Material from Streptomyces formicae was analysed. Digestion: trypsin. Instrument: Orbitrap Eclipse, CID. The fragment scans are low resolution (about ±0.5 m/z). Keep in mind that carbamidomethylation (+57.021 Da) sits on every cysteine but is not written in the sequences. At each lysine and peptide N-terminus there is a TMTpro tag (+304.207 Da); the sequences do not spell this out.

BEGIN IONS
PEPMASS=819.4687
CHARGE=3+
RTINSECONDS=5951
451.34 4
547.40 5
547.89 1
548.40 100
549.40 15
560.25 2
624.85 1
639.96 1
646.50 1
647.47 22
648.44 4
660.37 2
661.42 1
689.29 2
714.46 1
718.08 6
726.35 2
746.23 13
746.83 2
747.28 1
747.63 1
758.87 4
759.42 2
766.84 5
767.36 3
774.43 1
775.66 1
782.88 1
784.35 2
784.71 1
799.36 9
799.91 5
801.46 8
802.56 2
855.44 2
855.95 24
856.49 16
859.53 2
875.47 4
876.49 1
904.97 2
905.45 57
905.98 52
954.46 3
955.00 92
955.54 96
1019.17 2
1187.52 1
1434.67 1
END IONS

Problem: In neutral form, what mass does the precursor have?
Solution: In daltons, 2455.384, from (m/z − 1.00728) × 3.

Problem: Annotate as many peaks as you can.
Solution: 451.34 y1; 548.40 y2; 549.40 y2 iso1; 647.47 y3; 648.44 y3 iso1; 718.08 b11(2+); 799.36 b12(2+); 855.95 b13(2+); 875.47 b6; 876.49 b6 iso1; 905.45 b14(2+); 954.46 b7-H2O; 955.00 b15(2+)

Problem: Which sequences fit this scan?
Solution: VLTADAPEFADYLVVPK
P(correct): 0.99

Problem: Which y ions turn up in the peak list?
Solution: y1, y2 and y3.

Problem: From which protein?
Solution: Electron transfer flavoprotein, alpha subunit (KY5_0896c, A0A291Q368), residues 56 to 72.

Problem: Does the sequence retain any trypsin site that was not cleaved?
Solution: Count: 0.